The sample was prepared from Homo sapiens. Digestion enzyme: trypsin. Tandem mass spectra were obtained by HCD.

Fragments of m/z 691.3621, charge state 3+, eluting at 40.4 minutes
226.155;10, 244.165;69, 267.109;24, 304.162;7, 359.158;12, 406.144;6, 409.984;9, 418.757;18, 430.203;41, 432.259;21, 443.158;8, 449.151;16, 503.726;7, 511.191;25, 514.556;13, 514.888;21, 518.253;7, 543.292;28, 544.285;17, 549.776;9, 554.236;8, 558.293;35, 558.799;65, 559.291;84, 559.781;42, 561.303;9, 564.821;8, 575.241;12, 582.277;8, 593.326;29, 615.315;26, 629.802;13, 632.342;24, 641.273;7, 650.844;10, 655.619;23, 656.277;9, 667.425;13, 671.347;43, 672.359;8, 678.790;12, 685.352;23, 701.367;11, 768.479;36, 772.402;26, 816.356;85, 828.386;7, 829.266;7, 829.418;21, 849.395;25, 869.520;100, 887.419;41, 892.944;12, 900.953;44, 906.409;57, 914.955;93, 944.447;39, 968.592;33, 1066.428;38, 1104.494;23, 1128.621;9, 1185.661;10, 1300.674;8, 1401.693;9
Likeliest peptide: RSADLQTN(+0.98)GC(+57.02)VTTARPVPK, 0.99
Molecular formula: C85H146N28O30S; Precursor mass error: +7.9 ppm; Backbone bonds with an ion: 11 of 18; Source protein: Arsenite methyltransferase (AS3MT, Q9HBK9); Protein's organism: Homo sapiens; Order taken from the database: R1-D4, A14-V17, P18-K19
Annotated peaks:
244.165 → y2
667.425 → y6
768.479 → y7
869.520 → y8
968.592 → y9
1128.621 → y10
564.821 → y10^2
1185.661 → y11
593.326 → y11^2
1300.674 → y12
650.844 → y12^2
1401.693 → y13
701.367 → y13^2
430.203 → b4
543.292 → b5
671.347 → b6
772.402 → b7
887.419 → b8
944.447 → b9
1104.494 → b10
914.955 → b17^2
226.155 → y2-18
685.352 → precursor-18^3